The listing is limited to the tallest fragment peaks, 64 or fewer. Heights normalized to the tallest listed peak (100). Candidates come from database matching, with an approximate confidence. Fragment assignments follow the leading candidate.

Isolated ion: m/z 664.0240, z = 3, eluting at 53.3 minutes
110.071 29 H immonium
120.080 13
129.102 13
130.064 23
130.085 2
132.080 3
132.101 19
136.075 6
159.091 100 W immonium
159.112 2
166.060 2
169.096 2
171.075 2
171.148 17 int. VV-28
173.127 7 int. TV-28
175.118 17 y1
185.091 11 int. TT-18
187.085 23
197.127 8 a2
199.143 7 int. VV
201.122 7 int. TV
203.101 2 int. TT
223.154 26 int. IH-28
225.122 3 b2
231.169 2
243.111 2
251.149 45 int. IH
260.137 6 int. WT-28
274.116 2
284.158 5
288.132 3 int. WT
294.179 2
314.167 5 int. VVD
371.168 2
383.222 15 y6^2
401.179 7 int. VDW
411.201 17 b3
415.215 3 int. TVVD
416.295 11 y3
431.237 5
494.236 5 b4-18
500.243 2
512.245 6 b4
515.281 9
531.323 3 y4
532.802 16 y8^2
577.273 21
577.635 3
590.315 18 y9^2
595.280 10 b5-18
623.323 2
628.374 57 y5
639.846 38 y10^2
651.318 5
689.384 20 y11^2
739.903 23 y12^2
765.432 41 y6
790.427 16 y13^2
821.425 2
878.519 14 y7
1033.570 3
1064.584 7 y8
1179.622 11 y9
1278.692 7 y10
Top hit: [Gln->pyro-Glu]-QIWTTVVDWIHPDLKR
Confidence: secure
Close rivals: n/a
Molecular formula: C94H140N24O24
Calculated monoisotopic mass: 1989.0472 Da
Share of listed intensity explained: 78%
Protein match: Complement factor I (CFI, P05156)

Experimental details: Organism: Homo sapiens. Method used for fragmentation: HCD.